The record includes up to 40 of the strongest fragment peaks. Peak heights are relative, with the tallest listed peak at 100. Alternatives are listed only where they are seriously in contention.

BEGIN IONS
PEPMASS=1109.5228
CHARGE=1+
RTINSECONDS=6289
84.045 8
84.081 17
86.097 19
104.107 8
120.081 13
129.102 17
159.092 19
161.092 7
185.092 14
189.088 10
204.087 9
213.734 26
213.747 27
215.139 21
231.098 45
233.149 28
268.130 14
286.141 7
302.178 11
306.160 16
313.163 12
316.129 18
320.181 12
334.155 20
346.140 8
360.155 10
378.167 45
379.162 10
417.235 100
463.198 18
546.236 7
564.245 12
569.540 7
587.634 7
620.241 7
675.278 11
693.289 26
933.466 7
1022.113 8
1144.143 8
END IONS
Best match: TEFWEPSTL 99%
Monoisotopic mass: 1108.5077 Da
Mass error: +7.1 ppm
Backbone bonds with an ion: 6 of 8
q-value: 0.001
Organism: Homo sapiens
Observed mass: 1108.516 Da
Order not shown by the fragments: T1-E2, T8-L9
Fragment annotation: immonium E-H2O at 84.045, immonium L/I at 86.097, immonium F at 120.081, immonium W at 159.092, internal-ST-CO at 161.092, internal-PS at 185.092, internal-ST at 189.088, y2-H2O at 215.139, b2 at 231.098, y2 at 233.149, internal-PST-H2O at 268.130, internal-PST at 286.141, internal-FW-CO at 306.160, internal-WE at 316.129, y3 at 320.181, internal-FW at 334.155, b3 at 378.167, y4 at 417.235, internal-EFW at 463.198, b4-H2O at 546.236, b4 at 564.245, b5-H2O at 675.278, b5 at 693.289

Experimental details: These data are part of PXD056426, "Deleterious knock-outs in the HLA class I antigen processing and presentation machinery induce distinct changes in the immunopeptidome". In terms of species, the sample is from Homo sapiens. Conditions of this sample: strain: HAP1; material: cultured cells; extract: HLA class I immunopeptides (W6/32 immunoprecipitation). The peptides were not produced by a protease digestion step. The peptide ions were fragmented by HCD; the mass spectrometer was Q Exactive HF.